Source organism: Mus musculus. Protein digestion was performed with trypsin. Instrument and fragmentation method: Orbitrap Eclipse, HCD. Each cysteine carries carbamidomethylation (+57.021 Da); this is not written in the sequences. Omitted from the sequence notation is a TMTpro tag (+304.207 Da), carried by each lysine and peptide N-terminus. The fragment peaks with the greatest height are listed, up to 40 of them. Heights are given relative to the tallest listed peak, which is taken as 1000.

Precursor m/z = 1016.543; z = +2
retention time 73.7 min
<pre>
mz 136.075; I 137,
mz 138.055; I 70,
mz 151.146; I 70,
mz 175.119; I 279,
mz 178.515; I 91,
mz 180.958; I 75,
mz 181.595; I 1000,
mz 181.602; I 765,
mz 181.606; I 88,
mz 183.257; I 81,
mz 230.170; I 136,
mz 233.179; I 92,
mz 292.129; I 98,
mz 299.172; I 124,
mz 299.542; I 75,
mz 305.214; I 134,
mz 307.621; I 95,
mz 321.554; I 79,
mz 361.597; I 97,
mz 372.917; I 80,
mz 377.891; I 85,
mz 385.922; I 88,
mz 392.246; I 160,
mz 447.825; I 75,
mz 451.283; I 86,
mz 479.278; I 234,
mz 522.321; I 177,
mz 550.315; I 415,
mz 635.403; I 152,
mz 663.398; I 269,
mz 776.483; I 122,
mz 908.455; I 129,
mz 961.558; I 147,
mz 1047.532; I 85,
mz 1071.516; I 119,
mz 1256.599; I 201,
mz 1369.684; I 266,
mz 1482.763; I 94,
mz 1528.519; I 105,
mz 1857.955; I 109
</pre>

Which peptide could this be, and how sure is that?
SSAILGQYQAYSGQVR - very strong, 99%

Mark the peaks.
Imm-Y = 136.075 | y1 = 175.119 | internal QY = 292.129 | internal LGQ = 299.172 | intact tag = 305.214 | b1 = 392.246 | a2 = 451.283 | b2 = 479.278 | a3 = 522.321 | b3 = 550.315 | a4 = 635.403 | b4 = 663.398 | b5 = 776.483 | y8 = 908.455 | b7 = 961.558 | y9 = 1071.516 | y11 = 1256.599 | y12 = 1369.684 | y13 = 1482.763 | b15 = 1857.955

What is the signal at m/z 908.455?
The ion y8 gives the peak at m/z 908.455; it corresponds to the last 8 residues (QAYSGQVR), charge 1+.

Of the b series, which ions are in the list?
b1, b2, b3, b4, b5, b7 and b15.